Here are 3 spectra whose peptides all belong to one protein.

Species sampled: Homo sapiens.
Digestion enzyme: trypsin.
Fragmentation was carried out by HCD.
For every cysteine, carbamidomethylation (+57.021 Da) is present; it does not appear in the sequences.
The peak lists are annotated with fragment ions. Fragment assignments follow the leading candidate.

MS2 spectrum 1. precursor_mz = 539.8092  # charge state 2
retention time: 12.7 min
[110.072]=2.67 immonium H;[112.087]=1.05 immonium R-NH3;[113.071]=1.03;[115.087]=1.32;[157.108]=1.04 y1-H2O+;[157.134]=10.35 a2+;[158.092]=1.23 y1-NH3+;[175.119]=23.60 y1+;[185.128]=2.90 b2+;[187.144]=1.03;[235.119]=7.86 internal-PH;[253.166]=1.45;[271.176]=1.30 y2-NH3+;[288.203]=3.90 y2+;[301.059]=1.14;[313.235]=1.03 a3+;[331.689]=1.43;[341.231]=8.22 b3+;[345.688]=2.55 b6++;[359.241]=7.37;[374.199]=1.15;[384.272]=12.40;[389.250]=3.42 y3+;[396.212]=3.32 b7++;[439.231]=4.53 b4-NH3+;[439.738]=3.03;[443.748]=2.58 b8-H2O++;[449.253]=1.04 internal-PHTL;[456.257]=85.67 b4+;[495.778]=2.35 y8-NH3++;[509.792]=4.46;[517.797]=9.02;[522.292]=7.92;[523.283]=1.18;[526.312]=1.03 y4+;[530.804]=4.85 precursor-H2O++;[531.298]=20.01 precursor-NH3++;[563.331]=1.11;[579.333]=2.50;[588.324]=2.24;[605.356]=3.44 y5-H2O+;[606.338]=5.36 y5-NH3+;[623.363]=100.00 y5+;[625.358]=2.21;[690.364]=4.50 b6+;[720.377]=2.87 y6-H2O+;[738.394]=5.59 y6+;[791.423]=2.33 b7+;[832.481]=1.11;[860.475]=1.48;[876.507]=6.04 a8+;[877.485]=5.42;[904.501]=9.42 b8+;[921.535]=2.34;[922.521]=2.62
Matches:
1) ALRDPHTLR 99%

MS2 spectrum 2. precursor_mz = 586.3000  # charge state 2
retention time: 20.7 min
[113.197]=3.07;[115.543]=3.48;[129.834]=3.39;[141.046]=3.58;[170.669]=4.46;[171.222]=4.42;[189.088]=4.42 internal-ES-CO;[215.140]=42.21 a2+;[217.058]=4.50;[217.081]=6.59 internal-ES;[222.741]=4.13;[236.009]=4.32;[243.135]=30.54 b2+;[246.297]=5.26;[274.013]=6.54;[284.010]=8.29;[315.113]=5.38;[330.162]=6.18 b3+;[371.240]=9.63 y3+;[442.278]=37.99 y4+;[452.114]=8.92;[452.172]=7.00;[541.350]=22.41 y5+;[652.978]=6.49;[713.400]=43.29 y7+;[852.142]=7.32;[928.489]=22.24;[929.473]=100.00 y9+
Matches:
1) LESEGN[+0.9840]VAPVR 99%

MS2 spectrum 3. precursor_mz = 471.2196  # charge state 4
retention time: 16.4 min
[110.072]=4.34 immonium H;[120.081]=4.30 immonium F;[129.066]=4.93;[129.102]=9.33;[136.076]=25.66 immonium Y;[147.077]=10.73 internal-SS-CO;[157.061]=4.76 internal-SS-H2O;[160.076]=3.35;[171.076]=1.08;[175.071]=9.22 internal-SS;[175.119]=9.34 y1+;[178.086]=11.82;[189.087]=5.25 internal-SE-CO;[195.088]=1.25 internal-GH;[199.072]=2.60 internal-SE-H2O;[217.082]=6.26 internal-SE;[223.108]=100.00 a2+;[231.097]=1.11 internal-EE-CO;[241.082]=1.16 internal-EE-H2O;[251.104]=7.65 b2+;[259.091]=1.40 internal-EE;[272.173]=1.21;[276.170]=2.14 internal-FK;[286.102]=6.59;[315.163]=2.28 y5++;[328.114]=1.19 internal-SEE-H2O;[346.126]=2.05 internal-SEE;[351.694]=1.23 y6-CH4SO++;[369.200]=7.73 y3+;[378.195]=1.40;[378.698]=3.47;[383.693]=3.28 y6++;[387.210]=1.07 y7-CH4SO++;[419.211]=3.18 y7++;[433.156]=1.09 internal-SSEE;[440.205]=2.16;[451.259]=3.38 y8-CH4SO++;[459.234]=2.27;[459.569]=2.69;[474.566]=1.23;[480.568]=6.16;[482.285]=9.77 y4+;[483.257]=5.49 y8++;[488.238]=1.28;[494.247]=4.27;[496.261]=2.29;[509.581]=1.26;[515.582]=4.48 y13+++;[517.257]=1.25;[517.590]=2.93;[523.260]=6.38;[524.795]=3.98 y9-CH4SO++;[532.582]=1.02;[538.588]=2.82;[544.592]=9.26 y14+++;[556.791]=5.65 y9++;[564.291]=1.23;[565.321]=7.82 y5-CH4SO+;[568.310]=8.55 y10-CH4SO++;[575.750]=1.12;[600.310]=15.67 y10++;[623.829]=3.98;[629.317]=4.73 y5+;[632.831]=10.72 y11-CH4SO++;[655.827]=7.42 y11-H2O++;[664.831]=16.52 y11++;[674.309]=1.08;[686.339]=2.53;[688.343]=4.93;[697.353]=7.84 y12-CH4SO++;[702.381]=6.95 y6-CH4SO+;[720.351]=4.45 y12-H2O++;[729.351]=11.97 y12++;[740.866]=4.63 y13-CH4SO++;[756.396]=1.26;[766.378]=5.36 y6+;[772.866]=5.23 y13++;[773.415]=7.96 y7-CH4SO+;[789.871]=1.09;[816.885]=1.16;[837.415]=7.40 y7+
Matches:
1) SYSSEESFKAHM[+15.9949]LGHR 99%

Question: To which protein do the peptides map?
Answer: Zinc finger protein 408 (ZNF408, Q9H9D4).

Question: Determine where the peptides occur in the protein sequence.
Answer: LESEGNVAPVR (138-148), SYSSEESFKAHMLGHR (389-404), ALRDPHTLR (559-567).

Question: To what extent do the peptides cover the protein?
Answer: In residues: 36 of 720, or 5%.